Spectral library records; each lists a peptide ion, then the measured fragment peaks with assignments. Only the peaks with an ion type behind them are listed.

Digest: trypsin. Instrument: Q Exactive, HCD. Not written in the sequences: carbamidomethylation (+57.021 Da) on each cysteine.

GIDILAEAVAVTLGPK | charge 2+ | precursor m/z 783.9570
143.117 19.4 a2
171.112 19.2 b2
199.179 4.8 internal IL-CO
201.122 22.8 internal VT
227.174 6.4 internal IL
229.117 13.3 internal ID
244.164 8.5 y2
286.138 88.0 b3
301.186 24.0 y3
342.201 11.5 internal IDI
371.228 34.1 a4
399.222 63.2 b4
413.237 5.2 internal DILA
414.271 13.0 y4
512.306 13.3 b5
515.316 29.8 y5
583.343 9.3 b6
614.385 26.2 y6
685.421 48.4 y7
712.385 8.0 b7
855.525 48.8 y9
882.490 4.7 b9
984.567 59.8 y10
1055.604 100.0 y11
1168.687 50.6 y12
1396.796 4.7 y14
Match confidence: 0.99